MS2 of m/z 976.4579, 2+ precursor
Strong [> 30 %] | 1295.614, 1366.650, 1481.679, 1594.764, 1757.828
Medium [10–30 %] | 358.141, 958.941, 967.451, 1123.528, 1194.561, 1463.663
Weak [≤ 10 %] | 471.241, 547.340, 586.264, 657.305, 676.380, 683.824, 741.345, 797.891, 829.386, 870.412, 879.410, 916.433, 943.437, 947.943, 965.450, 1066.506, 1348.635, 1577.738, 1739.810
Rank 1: GHYLN[Deamidated]ATAGTC[Carbamidomethyl]EEMIKR - possible; GHYLN[Deamidated]ATAGTC[Carbamidomethyl]EEMLKR - possible
Leucine and isoleucine cannot be told apart here.
Observed mass: 1950.901 Da
Fragment assignments (top candidate): 471.24: b4 | 547.34: y4 | 586.26: b5 | 657.31: b6 | 676.38: y5 | 683.82: y12^2+ | 741.35: y13^2+ | 797.89: y14^2+ | 829.39: b8 | 870.41: y15-H2O^2+ | 879.41: y15^2+ | 947.94: y16^2+ | 965.45: y7 | 967.45: prec-H2O^2+ | 1066.51: y8 | 1123.53: y9 | 1194.56: y10 | 1295.61: y11 | 1348.64: y12-H2O | 1366.65: y12 | 1463.66: y13-H2O | 1481.68: y13 | 1577.74: y14-NH3 | 1594.76: y14 | 1739.81: y15-H2O | 1757.83: y15

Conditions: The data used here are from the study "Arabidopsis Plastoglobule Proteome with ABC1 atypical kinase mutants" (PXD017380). Species: Arabidopsis thaliana. Digestion of the proteins employed trypsin. These spectra were measured on Q Exactive.